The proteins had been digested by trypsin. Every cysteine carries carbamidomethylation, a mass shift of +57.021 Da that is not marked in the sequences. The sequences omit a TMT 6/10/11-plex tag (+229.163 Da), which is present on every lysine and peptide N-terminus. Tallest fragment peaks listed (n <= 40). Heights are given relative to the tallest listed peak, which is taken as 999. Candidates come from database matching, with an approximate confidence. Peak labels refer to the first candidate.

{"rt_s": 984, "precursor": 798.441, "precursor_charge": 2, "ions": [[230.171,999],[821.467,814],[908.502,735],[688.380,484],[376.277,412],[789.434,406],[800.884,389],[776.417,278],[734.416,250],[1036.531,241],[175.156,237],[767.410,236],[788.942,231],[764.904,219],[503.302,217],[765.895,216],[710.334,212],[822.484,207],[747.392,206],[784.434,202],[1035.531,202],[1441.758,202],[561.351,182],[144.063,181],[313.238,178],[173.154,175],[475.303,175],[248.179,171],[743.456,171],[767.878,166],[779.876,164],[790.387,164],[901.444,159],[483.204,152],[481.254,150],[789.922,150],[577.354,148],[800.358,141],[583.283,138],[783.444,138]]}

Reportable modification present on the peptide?
Nope.

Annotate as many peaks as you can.
y1	376.277
y3	561.351
y5	821.467
y6	908.502
b3	503.302
b5	688.380
b8	1035.531
a3	475.303
precursor-H2O 2+	789.434
precursor-NH3 2+	789.922
cleaved tag	230.171
b8 isotope	1036.531

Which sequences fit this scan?
TTAGQSPYGQK
ID confidence: confident
Runners-up: none close